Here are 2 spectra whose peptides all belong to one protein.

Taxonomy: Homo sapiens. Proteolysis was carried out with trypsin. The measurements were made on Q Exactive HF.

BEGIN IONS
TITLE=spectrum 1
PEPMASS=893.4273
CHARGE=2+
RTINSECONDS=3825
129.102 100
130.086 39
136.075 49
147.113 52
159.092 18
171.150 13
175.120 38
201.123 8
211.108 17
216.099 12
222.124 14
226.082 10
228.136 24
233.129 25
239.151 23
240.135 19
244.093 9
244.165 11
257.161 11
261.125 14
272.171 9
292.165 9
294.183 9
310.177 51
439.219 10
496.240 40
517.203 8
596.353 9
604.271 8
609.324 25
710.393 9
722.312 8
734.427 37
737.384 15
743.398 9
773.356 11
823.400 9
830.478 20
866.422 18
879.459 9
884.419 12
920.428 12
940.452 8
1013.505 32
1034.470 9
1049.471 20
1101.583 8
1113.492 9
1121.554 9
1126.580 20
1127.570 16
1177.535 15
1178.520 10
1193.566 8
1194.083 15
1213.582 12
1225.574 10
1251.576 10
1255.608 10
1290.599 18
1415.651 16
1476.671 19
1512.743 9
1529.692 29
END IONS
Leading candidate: KQNC[Carbamidomethyl]ELFEQLGEYK (99%)
Peak identities: 129.102 y1-H2O, 147.113 y1, 310.177 y2, 136.075 immonium Y, 496.240 y4, 130.086 y1-NH3, 1013.505 y8, 1529.692 y12, 609.324 y5, 239.151 b2-H2O, 1126.580 y9, 1049.471 b8, 240.135 b2-NH3, 1476.671 b12, 866.422 y7, 1290.599 b10, 1415.651 y11, 1177.535 b9, 737.384 y6, 920.428 b7, 884.419 parent-H2O^2+, 257.161 b2, 773.356 b6, 1255.608 y10, 439.219 y3, 292.165 y2-H2O

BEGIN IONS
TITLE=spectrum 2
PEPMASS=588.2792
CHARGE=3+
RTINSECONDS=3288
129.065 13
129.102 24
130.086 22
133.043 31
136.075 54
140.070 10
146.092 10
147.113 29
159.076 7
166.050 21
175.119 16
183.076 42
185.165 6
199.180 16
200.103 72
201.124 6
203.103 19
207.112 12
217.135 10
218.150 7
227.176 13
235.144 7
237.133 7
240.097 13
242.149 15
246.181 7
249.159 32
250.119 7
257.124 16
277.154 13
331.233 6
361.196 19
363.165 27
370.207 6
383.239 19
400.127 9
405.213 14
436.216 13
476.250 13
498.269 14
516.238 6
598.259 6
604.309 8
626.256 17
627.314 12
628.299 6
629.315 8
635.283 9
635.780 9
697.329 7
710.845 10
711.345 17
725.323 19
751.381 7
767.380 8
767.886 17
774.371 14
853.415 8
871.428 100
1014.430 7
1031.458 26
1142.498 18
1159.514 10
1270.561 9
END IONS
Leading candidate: AQYLQQC[Carbamidomethyl]PFEDHVK (99%)
Peak identities: 871.428 y7, 200.103 b2, 136.075 immonium Y, 183.076 b2-NH3, 249.159 internal YL-CO, 133.043 immonium C(cam), 147.113 y1, 363.165 b3, 1031.458 y8, 129.102 y1-H2O, 130.086 y1-NH3, 383.239 y3, 725.323 internal PFEDHV, 1142.498 y9-NH3, 626.256 internal PFEDH, 257.124 internal QQ, 242.149 internal LQ, 498.269 y4, 405.213 internal QYL, 774.371 y6, 277.154 internal YL, 476.250 b4, 436.216 y7^2+, 627.314 y5, 1159.514 y9, 635.780 y10-NH3^2+, 635.283 y10-H2O^2+, 1270.561 y10-NH3, 604.309 b5, 853.415 y7-H2O, 237.133 internal HV, 246.181 y2, 1014.430 y8-NH3, 516.238 y8^2+, 370.207 internal LQQ

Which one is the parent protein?
Albumin (ALB, P02768).

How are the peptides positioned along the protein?
AQYLQQCPFEDHVK (52-65), KQNCELFEQLGEYK (413-426).

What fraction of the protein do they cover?
28 of its 609 residues (5%).